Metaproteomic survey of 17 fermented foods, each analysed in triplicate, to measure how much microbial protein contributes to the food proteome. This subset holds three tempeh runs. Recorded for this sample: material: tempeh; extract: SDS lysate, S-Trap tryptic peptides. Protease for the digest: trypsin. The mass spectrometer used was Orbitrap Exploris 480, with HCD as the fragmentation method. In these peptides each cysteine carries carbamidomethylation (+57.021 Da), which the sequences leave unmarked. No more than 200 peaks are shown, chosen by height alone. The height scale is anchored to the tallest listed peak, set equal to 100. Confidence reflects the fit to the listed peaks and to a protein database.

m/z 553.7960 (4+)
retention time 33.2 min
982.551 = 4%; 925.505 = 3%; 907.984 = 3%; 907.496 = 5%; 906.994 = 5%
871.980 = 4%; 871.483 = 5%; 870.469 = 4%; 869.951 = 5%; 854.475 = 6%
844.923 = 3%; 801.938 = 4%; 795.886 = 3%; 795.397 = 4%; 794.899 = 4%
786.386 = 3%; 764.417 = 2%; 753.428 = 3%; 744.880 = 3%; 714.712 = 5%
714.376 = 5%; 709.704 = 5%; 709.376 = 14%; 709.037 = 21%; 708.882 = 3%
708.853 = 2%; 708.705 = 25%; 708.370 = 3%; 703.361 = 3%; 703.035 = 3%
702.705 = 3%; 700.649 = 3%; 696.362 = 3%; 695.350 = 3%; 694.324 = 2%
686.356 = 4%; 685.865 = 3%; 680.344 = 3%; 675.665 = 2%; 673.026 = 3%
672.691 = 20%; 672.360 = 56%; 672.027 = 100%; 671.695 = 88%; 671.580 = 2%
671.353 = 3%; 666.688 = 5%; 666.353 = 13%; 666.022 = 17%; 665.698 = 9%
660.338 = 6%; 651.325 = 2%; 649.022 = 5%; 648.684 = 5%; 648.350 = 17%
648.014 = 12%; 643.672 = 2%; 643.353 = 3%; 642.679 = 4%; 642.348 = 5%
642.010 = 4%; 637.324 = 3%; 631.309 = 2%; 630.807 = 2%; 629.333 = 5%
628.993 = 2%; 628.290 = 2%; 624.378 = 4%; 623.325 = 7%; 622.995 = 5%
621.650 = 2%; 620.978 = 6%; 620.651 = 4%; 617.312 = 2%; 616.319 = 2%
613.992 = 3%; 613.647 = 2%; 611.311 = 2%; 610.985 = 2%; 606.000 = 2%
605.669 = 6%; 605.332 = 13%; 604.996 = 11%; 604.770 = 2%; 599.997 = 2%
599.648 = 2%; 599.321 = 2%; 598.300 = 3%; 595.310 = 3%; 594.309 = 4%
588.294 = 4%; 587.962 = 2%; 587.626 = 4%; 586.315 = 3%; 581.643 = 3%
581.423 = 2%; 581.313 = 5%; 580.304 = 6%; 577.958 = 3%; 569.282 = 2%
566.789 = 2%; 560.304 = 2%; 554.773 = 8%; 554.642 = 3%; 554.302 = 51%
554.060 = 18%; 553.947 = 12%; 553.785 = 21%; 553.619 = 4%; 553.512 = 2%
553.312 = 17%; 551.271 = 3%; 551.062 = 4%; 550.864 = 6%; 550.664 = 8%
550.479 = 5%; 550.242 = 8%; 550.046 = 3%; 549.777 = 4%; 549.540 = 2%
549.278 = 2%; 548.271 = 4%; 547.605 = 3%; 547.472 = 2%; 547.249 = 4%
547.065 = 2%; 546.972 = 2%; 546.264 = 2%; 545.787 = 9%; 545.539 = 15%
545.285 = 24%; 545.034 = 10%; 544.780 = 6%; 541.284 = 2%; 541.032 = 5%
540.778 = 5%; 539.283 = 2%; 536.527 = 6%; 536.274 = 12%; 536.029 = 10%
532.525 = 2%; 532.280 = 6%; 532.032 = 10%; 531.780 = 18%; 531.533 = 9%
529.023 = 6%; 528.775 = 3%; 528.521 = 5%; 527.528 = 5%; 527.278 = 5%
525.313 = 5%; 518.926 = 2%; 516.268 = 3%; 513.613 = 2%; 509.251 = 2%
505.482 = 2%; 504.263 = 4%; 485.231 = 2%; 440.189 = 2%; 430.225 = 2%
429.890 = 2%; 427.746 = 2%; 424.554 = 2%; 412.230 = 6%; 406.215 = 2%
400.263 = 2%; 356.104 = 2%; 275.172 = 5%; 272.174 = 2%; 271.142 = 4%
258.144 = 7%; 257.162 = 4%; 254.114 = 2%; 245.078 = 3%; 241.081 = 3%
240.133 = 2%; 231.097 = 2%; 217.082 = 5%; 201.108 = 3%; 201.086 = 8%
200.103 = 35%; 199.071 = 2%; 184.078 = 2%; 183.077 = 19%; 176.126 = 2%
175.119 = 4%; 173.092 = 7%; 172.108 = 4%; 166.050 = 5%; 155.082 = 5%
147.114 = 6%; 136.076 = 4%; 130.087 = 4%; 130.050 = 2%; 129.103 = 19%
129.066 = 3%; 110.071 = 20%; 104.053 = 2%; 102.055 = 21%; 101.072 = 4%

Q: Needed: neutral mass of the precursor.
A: Subtract 1.00728 from the m/z and multiply the result by 4: 2211.155 Da.

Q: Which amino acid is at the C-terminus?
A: That is lysine (K).

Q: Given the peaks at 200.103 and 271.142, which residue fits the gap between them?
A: The match is alanine (A): gap 71.039, residue mass 71.037.

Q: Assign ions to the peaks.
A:
| m/z | ion |
|---|---|
| 101.07 | imm Q |
| 102.06 | imm E |
| 110.07 | imm H |
| 129.10 | y1-H2O |
| 130.09 | y1-NH3 |
| 147.11 | y1 |
| 172.11 | a2 |
| 183.08 | b2-NH3 |
| 184.08 | b2-NH3 isotope |
| 200.10 | b2 |
| 201.11 | b2 isotope |
| 254.11 | b3-NH3 |
| 257.16 | y2-H2O |
| 258.14 | y2-NH3 |
| 271.14 | b3 |
| 275.17 | y2 |
| 412.23 | y3 |
| 427.75 | y7^2 |
| 429.89 | b13^3 |
| 430.23 | b13^3 isotope |
| 525.31 | y4 |
| 549.54 | precursor-NH3^4 |
| 560.30 | y10^2 |
| 580.30 | y11-NH3^2 |
| 605.00 | y17^3 |
| 605.33 | y17^3 isotope |
| 605.67 | y17^3 2nd isotope |
| 606.00 | y17^3 3rd isotope |
| 624.38 | y5 |
| 637.32 | y12^2 |
| 648.01 | y18^3 |
| 648.35 | y18^3 isotope |
| 648.68 | y18^3 2nd isotope |
| 649.02 | y18^3 3rd isotope |
| 671.70 | y19^3 |
| 672.03 | y19^3 isotope |
| 672.36 | y19^3 2nd isotope |
| 672.69 | y19^3 3rd isotope |
| 685.87 | y13^2 |
| 686.36 | b7 |
| 714.38 | y20^3 |
| 714.71 | y20^3 isotope |
| 753.43 | y6 |
| 786.39 | b16-NH3^2 |
| 794.90 | b16^2 |
| 795.40 | b16^2 isotope |
| 854.48 | y7 |
| 871.48 | y16^2 |
| 871.98 | y16^2 isotope |
| 906.99 | y17^2 |
| 907.50 | y17^2 isotope |
| 925.51 | y8 |
| 982.55 | y9 |

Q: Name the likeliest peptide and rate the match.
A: AQAEASKRPPGHGATEVLHQK (near certain, 99%)

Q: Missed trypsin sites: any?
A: Uncut after K7; total 1.

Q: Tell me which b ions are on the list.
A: b2, b3, b7, b13 and b16.